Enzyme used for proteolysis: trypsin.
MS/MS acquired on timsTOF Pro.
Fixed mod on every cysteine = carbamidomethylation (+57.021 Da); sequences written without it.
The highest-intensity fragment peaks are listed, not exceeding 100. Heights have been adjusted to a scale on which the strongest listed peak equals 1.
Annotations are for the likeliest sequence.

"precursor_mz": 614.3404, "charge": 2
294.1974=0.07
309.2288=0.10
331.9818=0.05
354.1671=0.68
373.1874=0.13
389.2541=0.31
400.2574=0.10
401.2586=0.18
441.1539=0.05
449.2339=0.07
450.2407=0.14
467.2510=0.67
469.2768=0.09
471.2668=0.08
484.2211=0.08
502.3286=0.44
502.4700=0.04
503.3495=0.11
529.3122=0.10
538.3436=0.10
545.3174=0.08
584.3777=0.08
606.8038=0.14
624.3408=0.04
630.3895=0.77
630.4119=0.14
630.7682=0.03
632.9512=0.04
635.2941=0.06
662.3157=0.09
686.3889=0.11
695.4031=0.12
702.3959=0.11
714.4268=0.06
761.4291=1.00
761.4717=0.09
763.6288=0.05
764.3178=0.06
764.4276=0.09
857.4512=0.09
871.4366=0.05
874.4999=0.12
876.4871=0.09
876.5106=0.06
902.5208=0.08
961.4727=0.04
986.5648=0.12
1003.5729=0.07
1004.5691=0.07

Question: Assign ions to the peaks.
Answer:
389.2541 y3 +LTR
502.3286 y4 +I
630.3895 y5 +Q
761.4291 y6 +M
1003.5729 y8 +EI
354.1671 b3 +[-17.0265]-QLE
467.2510 b4 +I
449.2339 b4-H2O
1004.5691 y8 iso1

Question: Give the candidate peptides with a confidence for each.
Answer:
* [-17.0265]-QLEIMQILTR - confident, 99%

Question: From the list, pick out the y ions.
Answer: y3, y4, y5, y6 and y8.

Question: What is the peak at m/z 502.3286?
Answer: The m/z 502.3286 peak is y4, meaning the last 4 residues (ILTR), charge 1+.

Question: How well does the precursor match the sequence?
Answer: From the calculated m/z, 614.3419, an error of -2.5 ppm follows.